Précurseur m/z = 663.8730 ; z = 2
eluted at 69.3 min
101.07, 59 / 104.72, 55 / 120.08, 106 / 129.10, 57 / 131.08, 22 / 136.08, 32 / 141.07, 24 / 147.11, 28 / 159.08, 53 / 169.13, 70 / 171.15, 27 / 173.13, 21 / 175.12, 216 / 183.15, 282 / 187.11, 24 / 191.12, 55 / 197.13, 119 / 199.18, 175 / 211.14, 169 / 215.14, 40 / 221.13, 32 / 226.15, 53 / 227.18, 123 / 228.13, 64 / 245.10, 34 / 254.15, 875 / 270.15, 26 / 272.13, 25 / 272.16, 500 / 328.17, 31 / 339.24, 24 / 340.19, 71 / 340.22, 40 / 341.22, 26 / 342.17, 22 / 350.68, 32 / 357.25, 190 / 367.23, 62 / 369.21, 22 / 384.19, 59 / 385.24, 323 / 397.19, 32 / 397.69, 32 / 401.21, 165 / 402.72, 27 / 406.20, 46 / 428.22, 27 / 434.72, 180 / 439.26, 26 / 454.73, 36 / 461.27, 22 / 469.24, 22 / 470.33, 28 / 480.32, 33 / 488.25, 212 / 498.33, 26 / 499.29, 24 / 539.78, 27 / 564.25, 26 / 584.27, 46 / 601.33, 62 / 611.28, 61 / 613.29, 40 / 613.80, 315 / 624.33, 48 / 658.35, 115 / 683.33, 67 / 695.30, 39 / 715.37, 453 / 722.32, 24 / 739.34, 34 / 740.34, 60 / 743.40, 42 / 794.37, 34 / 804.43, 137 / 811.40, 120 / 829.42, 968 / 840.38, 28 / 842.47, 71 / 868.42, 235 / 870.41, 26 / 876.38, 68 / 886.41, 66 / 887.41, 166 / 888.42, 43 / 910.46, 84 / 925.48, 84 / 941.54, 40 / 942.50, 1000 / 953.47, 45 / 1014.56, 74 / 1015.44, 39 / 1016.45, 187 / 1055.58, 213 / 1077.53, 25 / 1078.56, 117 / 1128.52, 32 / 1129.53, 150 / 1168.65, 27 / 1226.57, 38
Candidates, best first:
#1 GTLIINGGLSPER: 99%
Formula: C57H99N17O19
Matched intensity: 58%
Bonds covered: 10 of 12
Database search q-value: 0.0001
Protein match: NADH:flavin oxidoreductase/NADH oxidase N-terminal domain-containing protein (Mp_5g09670, A0AAF6BGP0)
Protein positions: 302-314
Organism: Marchantia polymorpha
Measured neutral mass: 1325.731 Da
Residues whose order the peaks leave open: G1-T2, P11-E12
Interpreted peaks:
* 942.50 = y9
* 829.42 = y8
* 254.15 = b3-H2O
* 272.16 = b3
* 715.37 = y7
* 385.24 = b4
* 175.12 = y1
* 1055.58 = y10
* 488.25 = y4
* 357.25 = a4
* 199.18 = int LI-CO
* 401.21 = y3
* 227.18 = int LI
* 197.13 = int TL-H2O
* 658.35 = y6
* 925.48 = y9-NH3
* 228.13 = int IN
* 601.33 = y5
* 367.23 = b4-H2O
* 384.19 = y3-NH3
* 159.08 = b2
* 215.14 = int TL
* 480.32 = b5-H2O
* 470.33 = a5
* 341.22 = int IIN
* 498.33 = b5
* 141.07 = b2-H2O
* 131.08 = a2

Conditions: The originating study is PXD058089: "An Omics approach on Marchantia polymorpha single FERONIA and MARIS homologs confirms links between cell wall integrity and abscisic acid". Source species: Marchantia polymorpha. Sample conditions: run type: fraction series; material: thallus with rhizoids; pooled conditions: Tak-1, Tak-2, Mpfer-1, Mpmri-1; extract: strong cation exchange fractionation; fraction: SCX fraction 7. Digestion enzyme: trypsin. Fragmentation by HCD; spectra measured on Q Exactive Plus.